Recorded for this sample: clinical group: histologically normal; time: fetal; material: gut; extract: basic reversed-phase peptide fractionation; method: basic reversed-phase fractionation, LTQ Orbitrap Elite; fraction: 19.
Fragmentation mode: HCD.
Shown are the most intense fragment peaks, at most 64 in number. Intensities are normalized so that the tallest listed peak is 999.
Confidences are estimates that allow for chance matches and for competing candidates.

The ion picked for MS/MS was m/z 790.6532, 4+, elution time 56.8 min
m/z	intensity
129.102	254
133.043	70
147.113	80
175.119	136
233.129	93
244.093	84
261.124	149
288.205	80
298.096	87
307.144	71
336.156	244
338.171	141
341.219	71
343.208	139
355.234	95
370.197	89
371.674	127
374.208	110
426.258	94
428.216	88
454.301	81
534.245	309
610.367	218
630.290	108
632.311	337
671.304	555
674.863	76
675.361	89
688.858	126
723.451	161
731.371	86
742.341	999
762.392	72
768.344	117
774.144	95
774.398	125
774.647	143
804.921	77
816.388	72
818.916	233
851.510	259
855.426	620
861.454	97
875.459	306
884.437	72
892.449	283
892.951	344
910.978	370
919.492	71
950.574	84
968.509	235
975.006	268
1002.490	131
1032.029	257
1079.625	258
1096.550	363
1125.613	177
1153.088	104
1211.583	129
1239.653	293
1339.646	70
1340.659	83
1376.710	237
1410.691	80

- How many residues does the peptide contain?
  It contains 27 residues.

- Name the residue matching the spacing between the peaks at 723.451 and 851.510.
  It works out to 128.059, which fits glutamine (Q) (residue mass 128.059).

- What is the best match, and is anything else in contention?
  SVRPAVLQVEC(+57.02)HPYLAQNELIAHC(+57.02)QAR
Conf.: 99%
Runners-up: none in contention

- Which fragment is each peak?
  - immonium C(cam), 133.04
- y1, 175.12
- int(PY-CO), 233.13
- int(NE), 244.09
- int(PY), 261.12
- int(C(+57.02)H), 298.10
- y5++, 336.16
- int(VLQ), 341.22
- b3, 343.21
- y6++, 371.67
- int(PYL), 374.21
- b8++, 426.26
- y7++, 428.22
- y4, 534.25
- b6, 610.37
- y5, 671.30
- b12++, 688.86
- b7, 723.45
- b19+++, 731.37
- y6, 742.34
- y13++, 762.39
- b14++, 818.92
- b8, 851.51
- y7, 855.43
- b15++, 875.46
- y15++, 892.45
- y15++ isotope, 892.95
- b16++, 910.98
- b9, 950.57
- y8, 968.51
- b17++, 975.01
- b18++, 1032.03
- b10, 1079.63
- b19++, 1096.55
- b20++, 1153.09
- b11, 1239.65
- y11, 1339.65
- y11 isotope, 1340.66
- b12, 1376.71
- y12, 1410.69

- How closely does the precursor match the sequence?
  Theoretical m/z 790.6539; mass error -0.9 ppm.